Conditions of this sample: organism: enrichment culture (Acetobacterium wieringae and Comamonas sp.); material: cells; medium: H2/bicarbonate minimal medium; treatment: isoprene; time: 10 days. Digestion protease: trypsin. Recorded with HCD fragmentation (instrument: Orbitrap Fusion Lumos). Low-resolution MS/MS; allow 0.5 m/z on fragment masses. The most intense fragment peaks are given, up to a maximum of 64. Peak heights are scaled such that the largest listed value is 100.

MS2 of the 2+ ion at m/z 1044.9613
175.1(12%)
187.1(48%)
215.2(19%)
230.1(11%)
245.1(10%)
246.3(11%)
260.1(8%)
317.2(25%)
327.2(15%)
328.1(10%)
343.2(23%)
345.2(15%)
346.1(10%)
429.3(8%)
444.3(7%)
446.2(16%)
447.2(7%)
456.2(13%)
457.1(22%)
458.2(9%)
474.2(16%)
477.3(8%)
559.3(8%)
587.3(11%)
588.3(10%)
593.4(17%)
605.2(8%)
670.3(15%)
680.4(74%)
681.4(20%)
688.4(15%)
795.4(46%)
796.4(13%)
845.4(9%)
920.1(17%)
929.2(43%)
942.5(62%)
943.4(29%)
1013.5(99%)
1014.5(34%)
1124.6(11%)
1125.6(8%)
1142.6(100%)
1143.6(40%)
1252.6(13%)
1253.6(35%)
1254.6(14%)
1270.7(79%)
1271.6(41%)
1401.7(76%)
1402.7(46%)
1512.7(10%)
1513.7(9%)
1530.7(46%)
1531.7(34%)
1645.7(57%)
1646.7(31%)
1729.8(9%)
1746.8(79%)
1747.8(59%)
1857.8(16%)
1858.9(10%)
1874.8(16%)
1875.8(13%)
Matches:
1. TIQTDEMQEAFDSFEAAR - 99%
Formula: C88H133N23O34S; Calculated mass: 2087.9106 Da; Share of listed intensity explained: 85%; Backbone bonds with an ion: 16 of 17; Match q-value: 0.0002; Observed mass: 2087.908 Da
Fragment annotation: y1 at 175.1, a2 at 187.1, b2 at 215.2, y2 at 246.3, y3 at 317.2, b3 at 343.2, y4-NH3 at 429.3, b4 at 444.3, y4 at 446.2, b5 at 559.3, y5 at 593.4, b6-H2O at 670.3, y6 at 680.4, y6 isotope at 681.4, b6 at 688.4, y7 at 795.4, y7 isotope at 796.4, y8 at 942.5, y8 isotope at 943.4, y9 at 1013.5, y9 isotope at 1014.5, y10-H2O at 1124.6, y10 at 1142.6, y10 isotope at 1143.6, y11-H2O at 1252.6, y11-NH3 at 1253.6, y11-NH3 isotope at 1254.6, y11 at 1270.7, y11 isotope at 1271.6, y12 at 1401.7, y12 isotope at 1402.7, y13-H2O at 1512.7, y13-H2O isotope at 1513.7, y13 at 1530.7, y13 isotope at 1531.7, y14 at 1645.7, y14 isotope at 1646.7, y15-NH3 at 1729.8, y15 at 1746.8, y15 isotope at 1747.8, y16-NH3 at 1857.8, y16-NH3 isotope at 1858.9, y16 at 1874.8, y16 isotope at 1875.8